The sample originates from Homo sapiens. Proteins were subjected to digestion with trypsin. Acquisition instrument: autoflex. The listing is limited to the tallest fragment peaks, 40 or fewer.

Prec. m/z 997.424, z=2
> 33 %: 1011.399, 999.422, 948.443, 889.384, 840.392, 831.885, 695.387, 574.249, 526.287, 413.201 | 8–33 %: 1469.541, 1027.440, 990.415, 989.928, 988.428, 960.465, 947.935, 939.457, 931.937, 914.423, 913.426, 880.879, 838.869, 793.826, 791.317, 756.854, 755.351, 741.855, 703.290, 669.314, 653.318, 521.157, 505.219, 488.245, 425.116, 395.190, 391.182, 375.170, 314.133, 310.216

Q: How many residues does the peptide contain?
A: 17 residues long.

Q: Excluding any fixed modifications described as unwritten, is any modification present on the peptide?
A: Yes, the following: phosphorylation on S13.

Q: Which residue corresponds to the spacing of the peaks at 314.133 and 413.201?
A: Gap: 99.068 | Match: valine (V) | Residue mass: 99.068

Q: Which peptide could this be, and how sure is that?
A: SEPVINNDNPLES[+79.9663]NDEK
Conf.: 0.99
Next best: none close

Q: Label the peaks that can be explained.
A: {"391.182": "y3", "505.219": "y4", "1011.399": "y8", "791.317": "y13++", "889.384": "y15++", "314.133": "b3", "413.201": "b4", "526.287": "b5", "574.249": "y5-H3PO4", "703.290": "y6-H3PO4", "913.426": "y8-H3PO4", "840.392": "y15-H3PO4++", "880.879": "y15-NH3++", "395.190": "b4-H2O", "948.443": "precursor-H3PO4++", "653.318": "int(PVINND)", "914.423": "y8-H3PO4 iso1"}

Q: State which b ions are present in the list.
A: b3, b4 and b5.

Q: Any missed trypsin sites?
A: No missed sites.

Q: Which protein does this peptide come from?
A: Nuclear autoantigen Sp-100 (SP100, P23497), residues 350 to 366.